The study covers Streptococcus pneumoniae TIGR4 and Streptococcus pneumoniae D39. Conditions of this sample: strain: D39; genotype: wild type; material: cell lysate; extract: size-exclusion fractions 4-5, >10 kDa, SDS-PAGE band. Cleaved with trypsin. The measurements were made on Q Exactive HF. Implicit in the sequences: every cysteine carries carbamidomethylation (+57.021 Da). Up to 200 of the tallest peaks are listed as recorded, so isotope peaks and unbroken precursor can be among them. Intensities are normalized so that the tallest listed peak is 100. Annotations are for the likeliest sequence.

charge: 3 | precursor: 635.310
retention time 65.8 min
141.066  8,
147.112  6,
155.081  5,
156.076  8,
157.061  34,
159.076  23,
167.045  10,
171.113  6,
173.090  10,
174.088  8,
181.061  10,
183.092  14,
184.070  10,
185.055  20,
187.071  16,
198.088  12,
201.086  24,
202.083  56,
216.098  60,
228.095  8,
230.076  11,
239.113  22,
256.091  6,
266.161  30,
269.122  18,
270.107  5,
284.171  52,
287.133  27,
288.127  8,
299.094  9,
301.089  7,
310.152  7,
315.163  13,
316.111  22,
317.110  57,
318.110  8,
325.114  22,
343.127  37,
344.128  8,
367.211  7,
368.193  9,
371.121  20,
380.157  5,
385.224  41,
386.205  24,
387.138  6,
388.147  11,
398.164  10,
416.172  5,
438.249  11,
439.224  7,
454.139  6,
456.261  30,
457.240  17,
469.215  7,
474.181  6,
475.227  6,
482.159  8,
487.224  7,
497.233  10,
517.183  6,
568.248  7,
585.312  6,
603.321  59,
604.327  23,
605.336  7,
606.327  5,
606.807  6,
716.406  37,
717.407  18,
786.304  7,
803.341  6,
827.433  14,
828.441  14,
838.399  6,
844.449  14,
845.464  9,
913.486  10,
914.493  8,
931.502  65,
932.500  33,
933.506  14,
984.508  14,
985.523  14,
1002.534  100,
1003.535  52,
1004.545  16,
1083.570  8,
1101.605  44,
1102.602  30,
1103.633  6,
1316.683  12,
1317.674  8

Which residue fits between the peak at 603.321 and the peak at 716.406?
The observed gap, 113.085, agrees with the residue mass of leucine or isoleucine (L/I), 113.084.

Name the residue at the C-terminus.
Lysine, written K.

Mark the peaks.
141.066	internal-AS-H2O
147.112	y1
155.081	internal-AT-H2O
159.076	internal-AS
171.113	internal-VA
173.090	internal-AT
174.088	a2
184.070	b2-H2O
185.055	b2-NH3
187.071	internal-DA
198.088	internal-SQ-H2O
201.086	internal-AE
202.083	b2
216.098	internal-SQ
230.076	internal-ND
239.113	internal-TH
266.161	y2-H2O
269.122	internal-ASQ-H2O
284.171	y2
287.133	internal-ASQ
299.094	b3-H2O
310.152	internal-ATH
315.163	internal-SQV
316.111	internal-DAE
317.110	b3
318.110	b3 isotope
367.211	y3-H2O
368.193	y3-NH3
371.121	b4-NH3
385.224	y3
386.205	internal-ASQV
388.147	b4
438.249	y4-H2O
439.224	y4-NH3
456.261	y4
457.240	y8-H2O++
517.183	b5
585.312	y5-H2O
603.321	y5
604.327	y5 isotope
605.336	y5 2nd isotope
606.327	y11-H2O++
716.406	y6
717.407	y6 isotope
786.304	b8-NH3
827.433	y7-NH3
828.441	y7-NH3 isotope
913.486	y8-H2O
914.493	y8-H2O isotope
931.502	y8
932.500	y8 isotope
933.506	y8 2nd isotope
984.508	y9-H2O
985.523	y9-NH3
1002.534	y9
1003.535	y9 isotope
1004.545	y9 2nd isotope
1101.605	y10
1102.602	y10 isotope
1316.683	y12

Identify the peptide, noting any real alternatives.
SNDAEASQVASQIFATHK
Assignment confidence: almost certain, 99%
Other possibilities: nothing close

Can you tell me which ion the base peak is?
For m/z 1002.534, the assignment is y9: the last 9 residues (ASQIFATHK), charge 1+.

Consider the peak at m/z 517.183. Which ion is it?
The peak at m/z 517.183 belongs to b5, i.e. the first 5 residues (SNDAE), charge 1+.

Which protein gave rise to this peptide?
Aminopeptidase (pepN, A0A0H2ZN13, Streptococcus pneumoniae), residues 647 to 664.